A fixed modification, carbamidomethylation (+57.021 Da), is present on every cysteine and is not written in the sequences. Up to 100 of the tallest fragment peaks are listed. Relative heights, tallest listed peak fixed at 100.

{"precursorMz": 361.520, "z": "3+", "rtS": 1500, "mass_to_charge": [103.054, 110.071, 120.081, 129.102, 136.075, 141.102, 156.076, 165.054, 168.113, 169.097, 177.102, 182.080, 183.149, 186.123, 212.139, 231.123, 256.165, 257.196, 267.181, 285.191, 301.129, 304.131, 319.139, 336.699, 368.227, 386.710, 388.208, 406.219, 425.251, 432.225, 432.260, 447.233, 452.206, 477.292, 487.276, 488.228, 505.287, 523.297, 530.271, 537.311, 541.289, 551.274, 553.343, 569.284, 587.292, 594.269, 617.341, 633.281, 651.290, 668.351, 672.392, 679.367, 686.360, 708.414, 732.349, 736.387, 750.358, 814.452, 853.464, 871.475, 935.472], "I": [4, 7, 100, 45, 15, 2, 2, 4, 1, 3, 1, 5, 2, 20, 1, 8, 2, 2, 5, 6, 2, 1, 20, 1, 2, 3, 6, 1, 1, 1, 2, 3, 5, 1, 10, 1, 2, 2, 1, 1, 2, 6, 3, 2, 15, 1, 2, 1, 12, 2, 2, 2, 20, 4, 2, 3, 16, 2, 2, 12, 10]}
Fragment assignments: 182.080 [y1], 319.139 [y2], 447.233 [y3], 594.269 [y4], 651.290 [y5], 750.358 [y6], 935.472 [y8], 432.260 [b4], 301.129 [y2-H2O], 530.271 [y4-CH4SO], 587.292 [y5-CH4SO], 686.360 [y6-CH4SO], 814.452 [y7-CH4SO], 871.475 [y8-CH4SO], 177.102 [a2], 186.123 [int GK], 285.191 [int GKV], 304.131 [int VGM(ox)], 432.225 [int KVGM(ox)], 110.071 [imm(H)], 120.081 [imm(F)], 136.075 [imm(Y)]
Interpretation: FGKVGM(ox)KHY - 99%
Modified residues: oxidation on M6
Calculated mass: 1081.5379 Da
Matched intensity: 65%
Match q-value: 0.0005
Precursor neutral mass: 1081.538 Da

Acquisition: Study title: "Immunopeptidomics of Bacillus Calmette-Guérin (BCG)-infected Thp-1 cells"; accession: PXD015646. Experimental condition: organism: Homo sapiens infected with Mycobacterium bovis BCG; strain: THP-1; material: macrophage-like cells (PMA-differentiated); treatment: infection with BCG-GFP; extract: HLA class I-bound peptides (W6/32 immunoprecipitation); fraction: pooled even HPLC fractions. Which protease was used? None; the peptides were measured undigested. Instrument: Orbitrap Fusion Lumos.